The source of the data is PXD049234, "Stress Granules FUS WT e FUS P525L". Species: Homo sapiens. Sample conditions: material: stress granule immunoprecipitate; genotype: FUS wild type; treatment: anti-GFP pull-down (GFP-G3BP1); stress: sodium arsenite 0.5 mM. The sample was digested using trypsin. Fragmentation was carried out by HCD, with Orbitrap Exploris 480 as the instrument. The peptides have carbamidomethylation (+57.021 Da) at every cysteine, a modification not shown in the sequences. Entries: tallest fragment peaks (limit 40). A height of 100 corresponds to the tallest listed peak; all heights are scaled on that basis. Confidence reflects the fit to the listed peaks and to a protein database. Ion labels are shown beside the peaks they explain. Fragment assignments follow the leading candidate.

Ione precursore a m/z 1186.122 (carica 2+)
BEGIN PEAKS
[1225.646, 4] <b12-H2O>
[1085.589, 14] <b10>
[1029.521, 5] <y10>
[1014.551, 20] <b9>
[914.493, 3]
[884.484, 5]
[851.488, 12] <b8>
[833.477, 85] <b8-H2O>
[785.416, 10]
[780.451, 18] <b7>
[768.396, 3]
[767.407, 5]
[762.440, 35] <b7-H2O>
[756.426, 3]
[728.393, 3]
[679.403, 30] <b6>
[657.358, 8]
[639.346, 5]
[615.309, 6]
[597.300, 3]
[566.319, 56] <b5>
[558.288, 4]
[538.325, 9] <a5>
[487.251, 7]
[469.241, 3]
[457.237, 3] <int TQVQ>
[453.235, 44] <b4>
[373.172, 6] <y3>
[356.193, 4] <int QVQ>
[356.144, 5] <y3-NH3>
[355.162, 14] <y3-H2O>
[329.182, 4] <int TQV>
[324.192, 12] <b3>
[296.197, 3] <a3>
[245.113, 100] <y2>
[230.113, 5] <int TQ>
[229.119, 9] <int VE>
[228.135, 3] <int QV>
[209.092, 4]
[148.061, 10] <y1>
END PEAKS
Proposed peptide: (pyro)-QIVEILTAYASAVGIGTTQVQPE
Posterior probability: 99%
Modified residues: cyclisation to pyroglutamate on the N-terminus; Chemical formula: C106H171N25O36; Monoisotopic mass: 2370.2319 Da; Share of listed intensity explained: 88%; Bond coverage: 12 of 22; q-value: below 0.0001; Source protein: MICOS complex subunit MIC60 (IMMT, Q16891); Location: 736-758; Precursor neutral mass: 2370.229 Da; Order not fixed by the main ion series: Q1-V3, S11-V13, G14-V20